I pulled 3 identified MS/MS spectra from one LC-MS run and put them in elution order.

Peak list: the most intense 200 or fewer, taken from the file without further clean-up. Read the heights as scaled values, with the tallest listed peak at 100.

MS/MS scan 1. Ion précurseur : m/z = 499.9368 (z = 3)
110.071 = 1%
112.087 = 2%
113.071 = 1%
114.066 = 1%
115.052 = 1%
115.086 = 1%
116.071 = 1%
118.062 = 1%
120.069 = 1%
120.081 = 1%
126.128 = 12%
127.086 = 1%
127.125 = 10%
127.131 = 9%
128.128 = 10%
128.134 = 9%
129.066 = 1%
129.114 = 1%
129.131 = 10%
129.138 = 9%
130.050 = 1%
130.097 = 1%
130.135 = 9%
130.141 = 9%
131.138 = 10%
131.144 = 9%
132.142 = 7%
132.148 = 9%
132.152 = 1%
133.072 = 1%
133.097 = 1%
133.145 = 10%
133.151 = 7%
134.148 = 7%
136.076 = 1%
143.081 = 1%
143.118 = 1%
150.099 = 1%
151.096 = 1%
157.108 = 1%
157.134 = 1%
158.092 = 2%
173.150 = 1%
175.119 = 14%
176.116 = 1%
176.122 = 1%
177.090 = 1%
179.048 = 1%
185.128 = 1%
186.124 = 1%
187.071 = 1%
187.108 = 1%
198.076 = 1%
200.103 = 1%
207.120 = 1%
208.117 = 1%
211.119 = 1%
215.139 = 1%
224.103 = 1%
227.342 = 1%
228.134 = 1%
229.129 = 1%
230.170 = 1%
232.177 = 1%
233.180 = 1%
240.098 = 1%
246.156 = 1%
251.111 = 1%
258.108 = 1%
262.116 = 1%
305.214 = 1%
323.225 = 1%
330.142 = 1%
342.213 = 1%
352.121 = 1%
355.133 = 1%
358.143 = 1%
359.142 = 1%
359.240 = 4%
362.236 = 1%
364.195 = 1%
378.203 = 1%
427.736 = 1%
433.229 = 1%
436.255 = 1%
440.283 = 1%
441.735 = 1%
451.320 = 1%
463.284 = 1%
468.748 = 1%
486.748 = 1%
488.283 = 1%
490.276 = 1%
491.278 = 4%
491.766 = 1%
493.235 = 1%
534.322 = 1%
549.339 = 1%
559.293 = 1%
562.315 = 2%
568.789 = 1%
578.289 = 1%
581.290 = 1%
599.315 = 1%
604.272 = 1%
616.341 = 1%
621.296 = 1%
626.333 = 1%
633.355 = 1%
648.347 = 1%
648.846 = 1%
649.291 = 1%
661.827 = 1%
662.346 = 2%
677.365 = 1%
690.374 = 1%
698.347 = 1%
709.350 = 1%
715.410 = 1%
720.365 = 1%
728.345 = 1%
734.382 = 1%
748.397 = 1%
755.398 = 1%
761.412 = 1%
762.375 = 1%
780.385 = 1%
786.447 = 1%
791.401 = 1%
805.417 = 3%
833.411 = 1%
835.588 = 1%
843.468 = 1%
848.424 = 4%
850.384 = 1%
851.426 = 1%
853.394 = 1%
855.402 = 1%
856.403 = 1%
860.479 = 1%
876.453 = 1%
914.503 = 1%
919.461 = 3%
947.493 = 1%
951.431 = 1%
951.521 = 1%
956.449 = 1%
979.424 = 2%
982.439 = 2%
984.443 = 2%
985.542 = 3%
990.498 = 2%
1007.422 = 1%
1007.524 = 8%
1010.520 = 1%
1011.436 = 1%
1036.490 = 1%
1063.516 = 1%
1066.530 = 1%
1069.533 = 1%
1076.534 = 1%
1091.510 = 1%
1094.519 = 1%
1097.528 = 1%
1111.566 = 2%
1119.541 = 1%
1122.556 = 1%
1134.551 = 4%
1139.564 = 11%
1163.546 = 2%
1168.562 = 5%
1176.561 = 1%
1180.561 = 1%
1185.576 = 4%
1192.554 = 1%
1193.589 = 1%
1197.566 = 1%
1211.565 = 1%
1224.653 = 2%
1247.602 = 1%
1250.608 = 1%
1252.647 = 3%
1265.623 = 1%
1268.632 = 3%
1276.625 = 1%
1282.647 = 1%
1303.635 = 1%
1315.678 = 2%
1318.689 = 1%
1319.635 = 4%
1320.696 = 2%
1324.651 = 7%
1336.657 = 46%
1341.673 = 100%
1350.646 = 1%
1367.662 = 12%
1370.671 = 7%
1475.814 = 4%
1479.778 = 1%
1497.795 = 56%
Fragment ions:
175.119 y1 +R
246.156 y2 +A
359.240 y3 +L
433.229 y8(2+)
468.748 y9(2+) +A
1007.524 y10 +A
568.789 y11(2+) +E
362.236 b1 +[TMTpro]-G
491.278 b2 +E
562.315 b3 +A
633.355 b4 +A
690.374 b5 +G
761.412 b6 +A
860.479 b7 +V
1139.564 b9 +QE[Cation:Na]
1252.647 b10 +L
157.108 y1-18
158.092 y1-17
229.129 y2-17
342.213 y3-17
493.235 y4-17
621.296 y5-17
720.365 y6-17
791.401 y7-17
848.424 y8-17
919.461 y9-17
990.498 y10-17
1119.541 y11-17
463.284 a2
534.322 a3
1111.566 a9
1224.653 a10
1497.795 precursor
112.087 imm. R-17
129.114 imm. R
305.214 tag ion
126.128 tag reporter
127.125 tag reporter
127.131 tag reporter
128.128 tag reporter
128.134 tag reporter
129.131 tag reporter
129.138 tag reporter
130.135 tag reporter
130.141 tag reporter
131.138 tag reporter
131.144 tag reporter
132.142 tag reporter
132.148 tag reporter
132.152 tag reporter
133.145 tag reporter
133.151 tag reporter
134.148 tag reporter
176.122 y1 M+1
Leading candidate: [TMTpro]-GEAAGAVQELAR and a sodium ion in place of a proton (+21.982 Da), position not fixed by the fragments
Assignment confidence: highly likely
Other possibilities: none in contention

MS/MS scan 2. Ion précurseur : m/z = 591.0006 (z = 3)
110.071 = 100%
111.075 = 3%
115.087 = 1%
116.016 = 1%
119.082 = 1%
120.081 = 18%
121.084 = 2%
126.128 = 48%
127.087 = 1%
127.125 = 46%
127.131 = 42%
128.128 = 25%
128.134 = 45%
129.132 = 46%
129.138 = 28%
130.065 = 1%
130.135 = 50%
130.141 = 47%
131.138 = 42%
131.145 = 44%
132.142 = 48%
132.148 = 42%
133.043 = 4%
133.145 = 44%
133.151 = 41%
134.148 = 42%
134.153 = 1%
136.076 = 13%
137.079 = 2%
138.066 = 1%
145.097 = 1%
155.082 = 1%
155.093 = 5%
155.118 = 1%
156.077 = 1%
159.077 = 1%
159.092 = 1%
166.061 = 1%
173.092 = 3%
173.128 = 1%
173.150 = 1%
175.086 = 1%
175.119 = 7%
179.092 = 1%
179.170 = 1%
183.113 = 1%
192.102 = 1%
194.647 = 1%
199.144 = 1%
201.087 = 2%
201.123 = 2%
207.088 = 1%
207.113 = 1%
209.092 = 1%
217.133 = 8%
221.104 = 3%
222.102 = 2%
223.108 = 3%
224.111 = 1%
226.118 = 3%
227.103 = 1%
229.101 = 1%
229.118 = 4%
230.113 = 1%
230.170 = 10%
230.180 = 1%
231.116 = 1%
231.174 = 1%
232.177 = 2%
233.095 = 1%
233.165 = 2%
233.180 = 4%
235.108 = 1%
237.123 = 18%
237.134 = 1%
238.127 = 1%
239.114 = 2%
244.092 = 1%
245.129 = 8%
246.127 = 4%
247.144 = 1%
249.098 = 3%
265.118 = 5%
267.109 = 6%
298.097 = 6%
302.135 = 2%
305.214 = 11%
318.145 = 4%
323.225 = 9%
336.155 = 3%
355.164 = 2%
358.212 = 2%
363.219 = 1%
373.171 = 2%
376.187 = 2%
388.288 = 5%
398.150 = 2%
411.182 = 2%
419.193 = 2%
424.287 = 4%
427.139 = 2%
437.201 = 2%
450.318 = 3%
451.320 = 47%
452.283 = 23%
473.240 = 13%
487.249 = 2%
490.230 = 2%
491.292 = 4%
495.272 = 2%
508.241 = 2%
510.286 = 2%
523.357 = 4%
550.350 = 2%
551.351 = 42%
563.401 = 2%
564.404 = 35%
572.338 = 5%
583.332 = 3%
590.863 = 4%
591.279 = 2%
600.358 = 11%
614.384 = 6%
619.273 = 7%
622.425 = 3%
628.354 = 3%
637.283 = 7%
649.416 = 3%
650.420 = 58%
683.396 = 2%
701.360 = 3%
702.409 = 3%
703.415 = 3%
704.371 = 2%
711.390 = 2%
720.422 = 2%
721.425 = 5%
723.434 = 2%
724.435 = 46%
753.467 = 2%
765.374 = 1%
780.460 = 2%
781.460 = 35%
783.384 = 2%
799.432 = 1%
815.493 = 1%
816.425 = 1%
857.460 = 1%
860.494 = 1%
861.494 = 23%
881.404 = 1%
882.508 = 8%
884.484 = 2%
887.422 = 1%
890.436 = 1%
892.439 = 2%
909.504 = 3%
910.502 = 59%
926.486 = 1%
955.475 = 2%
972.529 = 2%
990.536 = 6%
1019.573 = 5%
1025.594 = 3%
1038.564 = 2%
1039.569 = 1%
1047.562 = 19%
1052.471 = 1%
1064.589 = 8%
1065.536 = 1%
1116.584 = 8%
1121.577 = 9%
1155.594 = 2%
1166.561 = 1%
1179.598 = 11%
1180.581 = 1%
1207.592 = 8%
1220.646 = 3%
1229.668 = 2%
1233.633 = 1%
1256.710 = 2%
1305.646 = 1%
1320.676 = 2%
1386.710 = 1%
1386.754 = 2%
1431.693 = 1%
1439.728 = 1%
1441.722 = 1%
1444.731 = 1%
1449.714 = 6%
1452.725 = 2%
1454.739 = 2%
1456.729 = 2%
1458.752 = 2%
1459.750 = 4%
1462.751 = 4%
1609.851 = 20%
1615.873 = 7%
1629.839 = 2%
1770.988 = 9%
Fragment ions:
451.320 y1 +K[TMTpro]
564.404 y2 +L
724.435 y3 +C[Carbamidomethyl]
861.494 y4 +H
990.536 y5 +E
1121.577 y6 +M
1220.646 y7 +V
452.283 b1 +[TMTpro]-F
551.351 b2 +V
650.420 b3 +V
781.460 b4 +M
910.502 b5 +E
1047.562 b6 +H
1207.592 b7 +C[Carbamidomethyl]
1320.676 b8 +L
972.529 y5-18
424.287 a1
523.357 a2
622.425 a3
753.467 a4
882.508 a5
1019.573 a6
1179.598 a7
1770.988 precursor
199.144 int. VV
231.116 int. VM
239.114 int. EH-28
249.098 int. EH-18
267.109 int. EH
298.097 int. HC[Carbamidomethyl]
398.150 int. MEH
411.182 int. HC[Carbamidomethyl]L
427.139 int. EHC[Carbamidomethyl]
110.071 imm. H
120.081 imm. F
133.043 imm. C(cam)
305.214 tag ion
126.128 tag reporter
127.125 tag reporter
127.131 tag reporter
128.128 tag reporter
128.134 tag reporter
129.132 tag reporter
129.138 tag reporter
130.135 tag reporter
130.141 tag reporter
131.138 tag reporter
131.145 tag reporter
132.142 tag reporter
132.148 tag reporter
133.145 tag reporter
133.151 tag reporter
134.148 tag reporter
134.153 tag reporter
111.075 imm. H M+1
121.084 imm. F M+1
Leading candidate: [TMTpro]-FVVMEHC[Carbamidomethyl]LK[TMTpro]
Assignment confidence: almost certain
Other possibilities: none in contention

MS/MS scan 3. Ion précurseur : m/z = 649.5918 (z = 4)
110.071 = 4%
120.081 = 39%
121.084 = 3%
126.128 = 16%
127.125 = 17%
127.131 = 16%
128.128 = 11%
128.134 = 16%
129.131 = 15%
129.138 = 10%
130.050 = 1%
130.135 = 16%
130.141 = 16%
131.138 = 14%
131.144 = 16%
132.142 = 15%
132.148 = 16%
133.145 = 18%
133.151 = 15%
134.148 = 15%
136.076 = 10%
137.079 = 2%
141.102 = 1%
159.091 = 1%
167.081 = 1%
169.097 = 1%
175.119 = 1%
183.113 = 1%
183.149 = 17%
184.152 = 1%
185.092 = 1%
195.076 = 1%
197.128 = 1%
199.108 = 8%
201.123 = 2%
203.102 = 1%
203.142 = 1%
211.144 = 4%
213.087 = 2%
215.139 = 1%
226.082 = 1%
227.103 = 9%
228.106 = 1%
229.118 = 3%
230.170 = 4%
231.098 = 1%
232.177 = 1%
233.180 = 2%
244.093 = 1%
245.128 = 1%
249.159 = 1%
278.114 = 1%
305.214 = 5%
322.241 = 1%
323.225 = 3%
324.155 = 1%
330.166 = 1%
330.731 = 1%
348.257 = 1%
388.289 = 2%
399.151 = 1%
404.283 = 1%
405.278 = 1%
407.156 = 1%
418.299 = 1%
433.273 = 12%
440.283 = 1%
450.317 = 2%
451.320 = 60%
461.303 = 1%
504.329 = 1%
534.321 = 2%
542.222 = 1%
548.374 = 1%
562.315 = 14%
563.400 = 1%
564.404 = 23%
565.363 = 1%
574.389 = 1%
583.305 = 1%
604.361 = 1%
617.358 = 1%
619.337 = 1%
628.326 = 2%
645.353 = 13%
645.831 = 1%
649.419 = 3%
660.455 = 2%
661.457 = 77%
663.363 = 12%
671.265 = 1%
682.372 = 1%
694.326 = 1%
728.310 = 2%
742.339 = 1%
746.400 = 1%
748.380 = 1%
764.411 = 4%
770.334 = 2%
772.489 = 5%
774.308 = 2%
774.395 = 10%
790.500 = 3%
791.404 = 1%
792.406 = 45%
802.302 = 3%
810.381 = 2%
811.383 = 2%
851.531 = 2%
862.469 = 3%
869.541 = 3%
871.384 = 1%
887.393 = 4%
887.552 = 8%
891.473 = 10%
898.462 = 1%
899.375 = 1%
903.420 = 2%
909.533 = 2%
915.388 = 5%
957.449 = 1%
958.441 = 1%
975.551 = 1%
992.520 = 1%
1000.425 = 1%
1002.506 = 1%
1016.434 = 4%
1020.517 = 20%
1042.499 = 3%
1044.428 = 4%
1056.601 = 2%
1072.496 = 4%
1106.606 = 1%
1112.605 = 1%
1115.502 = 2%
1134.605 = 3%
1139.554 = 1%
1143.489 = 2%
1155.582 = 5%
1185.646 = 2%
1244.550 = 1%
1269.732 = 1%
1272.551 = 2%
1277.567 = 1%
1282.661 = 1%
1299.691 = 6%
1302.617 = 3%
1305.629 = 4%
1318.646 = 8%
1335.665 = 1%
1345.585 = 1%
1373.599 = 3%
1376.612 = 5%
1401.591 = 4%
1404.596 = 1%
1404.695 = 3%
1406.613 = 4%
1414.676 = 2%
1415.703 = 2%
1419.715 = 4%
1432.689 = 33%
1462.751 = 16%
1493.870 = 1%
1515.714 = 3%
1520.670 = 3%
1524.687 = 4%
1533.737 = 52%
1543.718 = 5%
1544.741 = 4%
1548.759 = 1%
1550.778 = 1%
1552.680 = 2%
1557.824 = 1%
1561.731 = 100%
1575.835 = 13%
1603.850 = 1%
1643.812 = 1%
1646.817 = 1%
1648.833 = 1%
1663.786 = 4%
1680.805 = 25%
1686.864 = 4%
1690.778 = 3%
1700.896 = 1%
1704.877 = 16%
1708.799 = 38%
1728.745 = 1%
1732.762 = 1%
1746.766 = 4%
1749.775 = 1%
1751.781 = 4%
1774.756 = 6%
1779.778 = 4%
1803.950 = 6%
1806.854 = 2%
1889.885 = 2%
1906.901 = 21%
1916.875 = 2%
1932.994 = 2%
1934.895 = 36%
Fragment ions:
451.320 y1 +K[TMTpro]
564.404 y2 +I
661.457 y3 +P
790.500 y4 +E
887.552 y5 +P
1185.646 y7 +E[Cation:Na]F
1299.691 y8 +N
1462.751 y9 +Y
1575.835 y10 +L
1704.877 y11 +E
1803.950 y12 +V
1932.994 y13 +E
433.273 b1 +[TMTpro]-Q
562.315 b2 +E
663.363 b3 +T
792.406 b4 +E
891.473 b5 +V
1020.517 b6 +E
1561.731 b10
1708.799 b11 +F
1934.895 b13 +PE
772.489 y4-18
869.541 y5-18
1282.661 y8-17
1557.824 y10-18
1686.864 y11-18
645.353 b3-18
774.395 b4-18
1002.506 b6-18
1543.718 b10-18
1690.778 b11-18
1916.875 b13-18
405.278 a1
534.321 a2
764.411 a4
992.520 a6
1533.737 a10
1680.805 a11
1906.901 a13
183.149 int. PI-28
199.108 int. PE-28
201.123 int. EV-28
203.102 int. ET-28
211.144 int. PI
213.087 int. ET-18
227.103 int. PE
229.118 int. EV
231.098 int. ET
245.128 int. FP
278.114 int. YN
324.155 int. PEP
330.166 int. TEV
542.222 int. LYNE[Cation:Na]
120.081 imm. F
136.076 imm. Y
305.214 tag ion
126.128 tag reporter
127.125 tag reporter
127.131 tag reporter
128.128 tag reporter
128.134 tag reporter
129.131 tag reporter
129.138 tag reporter
130.135 tag reporter
130.141 tag reporter
131.138 tag reporter
131.144 tag reporter
132.142 tag reporter
132.148 tag reporter
133.145 tag reporter
133.151 tag reporter
134.148 tag reporter
121.084 imm. F M+1
137.079 imm. Y M+1
184.152 int. PI-28 M+1
228.106 int. PE M+1
Leading candidate: [TMTpro]-QETEVELYNEFPEPIK[TMTpro] with a sodium ion in place of a proton (+21.982 Da) (unlocalised)
Assignment confidence: highly likely
Other possibilities: none in contention

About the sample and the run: The sample was prepared from Rattus norvegicus. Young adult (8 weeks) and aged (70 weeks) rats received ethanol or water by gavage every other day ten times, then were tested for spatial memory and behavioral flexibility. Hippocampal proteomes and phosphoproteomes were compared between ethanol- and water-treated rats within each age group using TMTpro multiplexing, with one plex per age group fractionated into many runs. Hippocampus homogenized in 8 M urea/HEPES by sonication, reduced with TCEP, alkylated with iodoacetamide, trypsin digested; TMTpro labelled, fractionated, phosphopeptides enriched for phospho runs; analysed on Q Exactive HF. Sample details: material: hippocampus; time: young adult (8 weeks old at start); tmt mix: ethanol gavage and water gavage rats; fraction: 14. The proteins underwent trypsin digestion. Instrument used: Q Exactive HF.